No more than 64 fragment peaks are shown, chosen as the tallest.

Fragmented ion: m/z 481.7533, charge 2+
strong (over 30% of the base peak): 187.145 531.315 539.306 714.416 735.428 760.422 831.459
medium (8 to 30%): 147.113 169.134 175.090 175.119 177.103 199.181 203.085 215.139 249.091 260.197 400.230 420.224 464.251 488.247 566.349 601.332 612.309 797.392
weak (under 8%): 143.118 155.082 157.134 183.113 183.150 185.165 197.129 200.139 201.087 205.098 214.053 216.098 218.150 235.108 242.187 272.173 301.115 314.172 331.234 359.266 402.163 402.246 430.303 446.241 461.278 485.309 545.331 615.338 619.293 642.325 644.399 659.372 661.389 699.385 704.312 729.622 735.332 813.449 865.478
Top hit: MATNDAVLK
Match confidence: secure
Other possibilities: none
Formula: C40H71N11O14S
Precursor mass error: +1.8 ppm
Share of listed intensity explained: 22%
Protein: Aminoacyl tRNA synthase complex-interacting multifunctional protein 1 (Aimp1, P31230)
Observed mass: 961.492 Da
Assignments: 760.42 = y7+, 831.46 = y8+, 147.11 = y1+, 175.09 = a2+, 260.20 = y2+, 203.09 = b2+, 813.45 = y8-H2O+, 545.33 = y5+, 659.37 = y6+, 402.16 = internal-ATND, 301.12 = internal-NDA, 242.19 = y2-H2O+, 359.27 = y3+, 430.30 = y4+

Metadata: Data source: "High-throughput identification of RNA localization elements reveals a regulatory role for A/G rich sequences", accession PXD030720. organism=Mus musculus. Conditions of this sample: material: RNA pull-down eluate from differentiated neuronal cell lysate; extract: desthiobiotinylated RNA affinity purification. The protein sample was treated with trypsin for digestion. Acquired on Q Exactive HF. Where isotope peaks gave a fragment's charge, it was converted to its singly charged m/z.